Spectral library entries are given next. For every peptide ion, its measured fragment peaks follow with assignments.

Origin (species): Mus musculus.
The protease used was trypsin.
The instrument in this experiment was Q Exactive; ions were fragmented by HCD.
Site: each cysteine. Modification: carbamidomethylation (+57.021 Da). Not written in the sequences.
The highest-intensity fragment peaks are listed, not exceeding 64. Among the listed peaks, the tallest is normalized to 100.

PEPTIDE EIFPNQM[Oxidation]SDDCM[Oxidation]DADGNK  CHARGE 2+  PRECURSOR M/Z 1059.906
120.081 73 F immonium
129.103 60 y1-H2O
130.086 12 y1-NH3
147.113 14 y1
167.082 6
175.118 7
180.006 7
184.107 7 int PN-CO
195.077 7
197.128 12
209.092 6
212.103 48 int PN
215.139 100 a2
217.134 9
226.082 10
226.119 12
232.140 10
243.133 64 b2
261.154 8 y2
302.312 34
312.166 8
318.178 63 y3
340.162 53 int PNQ
433.205 46 y4
487.195 12 int PNQM[Oxidation]
504.243 50 y5
546.979 6
619.268 26 y6
625.253 7
689.255 11 int PNQM[Oxidation]SD
702.765 6
705.412 6
706.321 9
765.370 10
766.297 9 y7
824.805 12
833.310 38 y15-CH4SO++
862.338 27 y8-CH4SO
865.309 25 y15++
906.825 7
908.434 8
926.327 29 y8
944.334 6
977.357 9 y9-CH4SO
1041.357 12 y9
1042.539 10
1092.394 8 y10-CH4SO
1156.393 9 y10
1165.560 7
1179.420 31 y11-CH4SO
1243.418 30 y11
1244.405 11
1326.451 14 y12-CH4SO
1348.440 8
1373.475 8
1390.461 14 y12
1551.682 11
1601.603 9
1665.614 15 y15-CH4SO
Match confidence: near certain, 99%